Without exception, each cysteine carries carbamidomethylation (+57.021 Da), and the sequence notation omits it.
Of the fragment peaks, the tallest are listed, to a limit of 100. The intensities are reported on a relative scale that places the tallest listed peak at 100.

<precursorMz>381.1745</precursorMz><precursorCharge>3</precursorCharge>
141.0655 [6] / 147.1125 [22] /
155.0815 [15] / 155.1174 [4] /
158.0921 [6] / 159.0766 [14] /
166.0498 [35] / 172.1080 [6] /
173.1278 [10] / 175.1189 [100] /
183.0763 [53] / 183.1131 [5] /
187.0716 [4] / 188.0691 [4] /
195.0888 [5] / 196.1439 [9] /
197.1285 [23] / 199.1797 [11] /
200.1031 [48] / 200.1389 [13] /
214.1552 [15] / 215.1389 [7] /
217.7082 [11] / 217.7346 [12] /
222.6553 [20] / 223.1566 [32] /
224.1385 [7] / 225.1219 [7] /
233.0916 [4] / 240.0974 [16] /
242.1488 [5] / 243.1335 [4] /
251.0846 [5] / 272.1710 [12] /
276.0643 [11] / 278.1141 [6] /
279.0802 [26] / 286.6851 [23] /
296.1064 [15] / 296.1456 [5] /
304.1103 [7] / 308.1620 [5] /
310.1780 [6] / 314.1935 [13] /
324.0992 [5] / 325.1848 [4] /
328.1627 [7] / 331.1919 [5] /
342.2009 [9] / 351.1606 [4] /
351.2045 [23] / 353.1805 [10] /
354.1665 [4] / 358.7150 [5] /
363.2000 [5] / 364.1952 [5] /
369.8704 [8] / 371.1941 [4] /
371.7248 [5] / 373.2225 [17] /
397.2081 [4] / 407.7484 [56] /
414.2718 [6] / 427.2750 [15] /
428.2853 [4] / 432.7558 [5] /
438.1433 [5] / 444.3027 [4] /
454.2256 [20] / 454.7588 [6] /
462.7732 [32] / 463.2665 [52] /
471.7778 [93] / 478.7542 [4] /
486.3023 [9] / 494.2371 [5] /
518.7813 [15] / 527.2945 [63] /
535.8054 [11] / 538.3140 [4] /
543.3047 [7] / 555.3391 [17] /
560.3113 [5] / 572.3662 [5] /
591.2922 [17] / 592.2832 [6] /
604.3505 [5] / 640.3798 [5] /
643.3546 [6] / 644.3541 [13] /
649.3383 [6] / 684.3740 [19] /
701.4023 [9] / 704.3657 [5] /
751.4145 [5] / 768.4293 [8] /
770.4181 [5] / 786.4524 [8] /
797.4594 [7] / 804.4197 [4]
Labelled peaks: 147.11 -> y1; 296.11 -> a2; 296.15 -> y5^2; 310.18 -> y2; 324.10 -> b2; 397.21 -> y3; 438.14 -> b3; 454.23 -> y4; 591.29 -> y5; 704.37 -> y6
Proposed peptide: CYNIHGSYK
Conf.: highly likely, 90%
Modifications: only the fixed ones
Calculated monoisotopic mass: 1140.5022 Da
Cleavages seen: 7 of 8
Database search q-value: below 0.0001
Protein: Nephronectin (NPNT, A0AAA9SAW4)
Taxon: Bos taurus
Neutral mass: 1140.502 Da
Order not shown by the fragments: C1-Y2

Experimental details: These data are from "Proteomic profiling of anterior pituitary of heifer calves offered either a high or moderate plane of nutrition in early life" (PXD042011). Species of origin: Bos taurus. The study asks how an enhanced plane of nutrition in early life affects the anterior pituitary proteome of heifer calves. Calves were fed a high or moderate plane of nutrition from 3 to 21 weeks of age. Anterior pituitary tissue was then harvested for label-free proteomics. Sample conditions: material: anterior pituitary; treatment: high plane of nutrition; time: 21 weeks of age. Proteins were digested with trypsin. The measurements used Q Exactive HF as the mass spectrometer and HCD for fragmentation.